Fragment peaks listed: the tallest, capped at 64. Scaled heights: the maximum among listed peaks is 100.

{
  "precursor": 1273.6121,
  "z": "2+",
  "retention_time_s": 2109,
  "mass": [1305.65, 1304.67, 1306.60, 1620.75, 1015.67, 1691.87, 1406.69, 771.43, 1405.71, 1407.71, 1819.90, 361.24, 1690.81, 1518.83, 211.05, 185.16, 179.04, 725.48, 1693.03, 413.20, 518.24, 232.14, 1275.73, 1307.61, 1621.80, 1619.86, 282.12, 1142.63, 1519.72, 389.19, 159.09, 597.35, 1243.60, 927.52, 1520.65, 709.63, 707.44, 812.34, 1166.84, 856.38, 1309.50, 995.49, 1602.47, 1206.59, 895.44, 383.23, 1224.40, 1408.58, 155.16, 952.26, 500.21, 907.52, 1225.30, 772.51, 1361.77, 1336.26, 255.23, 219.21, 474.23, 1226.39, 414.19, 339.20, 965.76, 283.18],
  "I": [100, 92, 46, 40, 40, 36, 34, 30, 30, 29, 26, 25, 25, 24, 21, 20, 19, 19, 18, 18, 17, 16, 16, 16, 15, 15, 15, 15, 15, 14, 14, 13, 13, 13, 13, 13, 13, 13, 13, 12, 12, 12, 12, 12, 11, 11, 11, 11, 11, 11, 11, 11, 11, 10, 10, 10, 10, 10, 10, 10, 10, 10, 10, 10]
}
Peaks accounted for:
mz,ion
185.16,a2
232.14,y2
282.12,b3-H2O
361.24,y3
413.20,b4-H2O
474.23,y4
500.21,b5-H2O
518.24,b5
597.35,b6-H2O
771.43,y7
772.51,y7 isotope
856.38,b9
927.52,b10
1304.67,y12
1405.71,y13
1518.83,y14
1519.72,y14 isotope
1619.86,y15
1690.81,y16
Top hit: DPSMSPLGAATLTPSSTC[Carboxymethyl]PSLIEGR
Probability correct: 90%
PTMs: carboxymethylation on C18; Monoisotopic mass: 2545.2040 Da; Protein match: Kinesin-like protein KIF1A (Kif1a, P33173); Protein positions: 1496-1520; Protein's organism: Mus musculus; Neutral mass: 2545.210 Da

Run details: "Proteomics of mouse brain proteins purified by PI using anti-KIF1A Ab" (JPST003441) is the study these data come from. Source species: Mus musculus. Experimental condition: material: brain; treatment: pull-down with anti-KIF1A antibody. Enzyme used for proteolysis: trypsin. Spectra from Orbitrap Fusion Lumos, fragmentation method HCD. Low-resolution MS/MS; allow 0.5 m/z on fragment masses.